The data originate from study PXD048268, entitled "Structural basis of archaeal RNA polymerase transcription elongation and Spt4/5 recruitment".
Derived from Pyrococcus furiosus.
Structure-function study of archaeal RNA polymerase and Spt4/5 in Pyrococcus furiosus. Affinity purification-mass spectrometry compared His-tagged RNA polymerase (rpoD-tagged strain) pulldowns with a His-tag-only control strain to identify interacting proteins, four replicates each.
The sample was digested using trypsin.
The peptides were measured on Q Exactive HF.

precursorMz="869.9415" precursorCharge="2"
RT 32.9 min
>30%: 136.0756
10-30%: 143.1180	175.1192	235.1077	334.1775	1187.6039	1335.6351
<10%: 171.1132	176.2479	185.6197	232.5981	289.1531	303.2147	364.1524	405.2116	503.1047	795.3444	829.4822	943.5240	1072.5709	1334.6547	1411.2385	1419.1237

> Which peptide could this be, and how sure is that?
GIYAFDENGNLIEKR
Estimated confidence: confident, 99%

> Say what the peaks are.
175.1192 is y1, 303.2147 is y2, 829.4822 is y7, 943.5240 is y8, 1072.5709 is y9, 1187.6039 is y10, 1334.6547 is y11, 171.1132 is b2, 334.1775 is b3, 405.2116 is b4, 143.1180 is a2, 235.1077 is int. YA, 136.0756 is imm. Y